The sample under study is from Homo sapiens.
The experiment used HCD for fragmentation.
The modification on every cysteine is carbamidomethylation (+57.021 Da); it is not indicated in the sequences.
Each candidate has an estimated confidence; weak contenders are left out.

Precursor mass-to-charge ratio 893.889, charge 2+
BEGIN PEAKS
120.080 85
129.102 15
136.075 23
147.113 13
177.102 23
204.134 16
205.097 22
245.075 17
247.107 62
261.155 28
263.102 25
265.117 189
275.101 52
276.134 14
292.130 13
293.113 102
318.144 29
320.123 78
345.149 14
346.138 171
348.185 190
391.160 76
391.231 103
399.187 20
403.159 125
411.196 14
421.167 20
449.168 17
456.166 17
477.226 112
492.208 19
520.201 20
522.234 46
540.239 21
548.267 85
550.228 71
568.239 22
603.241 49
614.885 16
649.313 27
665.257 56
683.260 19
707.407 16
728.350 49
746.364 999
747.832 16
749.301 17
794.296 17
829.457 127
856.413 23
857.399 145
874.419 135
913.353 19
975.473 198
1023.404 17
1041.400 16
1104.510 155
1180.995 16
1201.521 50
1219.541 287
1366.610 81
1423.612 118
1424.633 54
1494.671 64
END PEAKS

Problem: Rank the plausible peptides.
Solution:
1. EYAGFDETQPTAESGGK (prob. 0.99)

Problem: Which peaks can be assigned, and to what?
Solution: immonium F = 120.080; y1-H2O = 129.102; immonium Y = 136.075; y1 = 147.113; int GF-CO = 177.102; y2 = 204.134; int GF = 205.097; int DE = 245.075; y3 = 261.155; int FD = 263.102; a2 = 265.117; b2-H2O = 275.101; int AGF = 276.134; int YAG = 292.130; b2 = 293.113; int GFD = 320.123; b3-H2O = 346.138; y4 = 348.185; int AGFD = 391.160; int PTAE = 399.187; b4-H2O = 403.159; b4 = 421.167; int GFDE = 449.168; y5 = 477.226; y6 = 548.267; b5-H2O = 550.228; b5 = 568.239; y7 = 649.313; b6-H2O = 665.257; b6 = 683.260; y8-H2O = 728.350; y8 = 746.364; y15++ = 747.832; b7-H2O = 794.296; y9-H2O = 856.413; y9-NH3 = 857.399; y9 = 874.419; b8 = 913.353; y10 = 975.473; b9-H2O = 1023.404; b9 = 1041.400; y11 = 1104.510; y12-H2O = 1201.521; y12 = 1219.541; y13 = 1366.610; y14 = 1423.612; y15 = 1494.671

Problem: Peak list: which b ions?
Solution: b2, b4, b5, b6, b8 and b9.

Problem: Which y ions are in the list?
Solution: y1, y2, y3, y4, y5, y6, y7, y8, y9, y10, y11, y12, y13, y14 and y15.

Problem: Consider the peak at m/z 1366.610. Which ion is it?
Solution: The m/z 1366.610 peak is y13, meaning the last 13 residues (FDETQPTAESGGK), charge 1+.

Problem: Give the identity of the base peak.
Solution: The identity of the m/z 746.364 peak is y8: the last 8 residues (PTAESGGK), charge 1+.